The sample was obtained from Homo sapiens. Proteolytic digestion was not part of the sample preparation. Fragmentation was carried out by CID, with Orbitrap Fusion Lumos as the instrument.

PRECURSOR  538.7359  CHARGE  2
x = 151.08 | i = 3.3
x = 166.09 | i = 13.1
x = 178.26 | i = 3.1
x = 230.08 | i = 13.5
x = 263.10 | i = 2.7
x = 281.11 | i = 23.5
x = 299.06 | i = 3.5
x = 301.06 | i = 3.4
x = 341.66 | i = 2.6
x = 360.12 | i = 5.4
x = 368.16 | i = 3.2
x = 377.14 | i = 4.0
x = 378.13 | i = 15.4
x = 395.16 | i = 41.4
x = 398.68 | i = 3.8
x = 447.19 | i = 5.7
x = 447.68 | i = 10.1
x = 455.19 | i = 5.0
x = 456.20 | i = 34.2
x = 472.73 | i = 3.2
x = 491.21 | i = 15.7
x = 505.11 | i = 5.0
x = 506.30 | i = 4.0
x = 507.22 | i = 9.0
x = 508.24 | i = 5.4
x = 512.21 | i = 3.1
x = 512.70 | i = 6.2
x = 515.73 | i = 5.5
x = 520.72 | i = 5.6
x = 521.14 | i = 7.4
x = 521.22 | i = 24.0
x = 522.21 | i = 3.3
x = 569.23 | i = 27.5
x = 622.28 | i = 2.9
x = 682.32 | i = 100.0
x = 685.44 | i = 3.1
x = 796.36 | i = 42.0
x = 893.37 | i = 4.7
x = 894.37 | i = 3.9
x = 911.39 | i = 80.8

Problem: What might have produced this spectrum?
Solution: HETSNINDF
ID confidence: firm

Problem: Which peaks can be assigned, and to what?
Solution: 682.32: b(6), 911.39: b(8), 796.36: b(7), 395.16: y(3), 456.20: b(8)^2, 569.23: b(5), 281.11: y(2), 491.21: y(4)-NH3, 378.13: y(3)-NH3, 230.08: int(ND), 166.09: y(1), 447.68: b(8)-NH3^2, 447.19: b(8)-H2O^2, 508.24: y(4), 455.19: b(4), 893.37: b(8)-H2O, 377.14: y(3)-H2O, 894.37: b(8)-NH3, 398.68: b(7)^2, 368.16: b(3), 622.28: y(5), 263.10: y(2)-H2O, 341.66: b(6)^2

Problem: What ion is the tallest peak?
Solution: m/z 682.32 is labelled b(6), which refers to the first 6 residues (HETSNI), charge 1+.

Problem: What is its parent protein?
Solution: Glutamine synthetase (GLUL, P15104), residues 304 to 312.

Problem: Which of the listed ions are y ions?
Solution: y1, y2, y3, y4 and y5.